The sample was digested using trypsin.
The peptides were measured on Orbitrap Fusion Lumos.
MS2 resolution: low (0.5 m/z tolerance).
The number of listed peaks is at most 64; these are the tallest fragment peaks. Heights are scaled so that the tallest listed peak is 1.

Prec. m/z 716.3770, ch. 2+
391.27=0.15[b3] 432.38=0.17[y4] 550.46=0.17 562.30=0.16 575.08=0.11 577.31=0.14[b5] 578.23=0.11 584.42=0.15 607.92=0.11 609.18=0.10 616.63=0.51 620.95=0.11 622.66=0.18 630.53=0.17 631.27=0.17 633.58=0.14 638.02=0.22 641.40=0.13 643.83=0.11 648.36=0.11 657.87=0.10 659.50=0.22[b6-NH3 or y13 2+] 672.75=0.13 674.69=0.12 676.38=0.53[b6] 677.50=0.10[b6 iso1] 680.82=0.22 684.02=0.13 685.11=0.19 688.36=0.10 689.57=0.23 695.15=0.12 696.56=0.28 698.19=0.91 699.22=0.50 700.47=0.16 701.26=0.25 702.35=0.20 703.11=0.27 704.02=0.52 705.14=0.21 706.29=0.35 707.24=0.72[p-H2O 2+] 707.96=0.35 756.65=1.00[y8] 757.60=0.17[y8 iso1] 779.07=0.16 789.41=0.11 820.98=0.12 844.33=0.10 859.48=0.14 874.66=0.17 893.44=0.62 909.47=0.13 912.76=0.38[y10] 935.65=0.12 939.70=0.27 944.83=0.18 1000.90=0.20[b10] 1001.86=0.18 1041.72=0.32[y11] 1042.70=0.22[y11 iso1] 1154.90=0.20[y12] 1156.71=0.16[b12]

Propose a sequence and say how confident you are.
NYIEGVGPGIGVEK, high, 99%

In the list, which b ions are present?
b3, b5, b6, b10 and b12.

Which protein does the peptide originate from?
Phospholipase D (SELMODRAFT_175410, D8RYB5), residues 119 to 132 (shared; other genes: 1).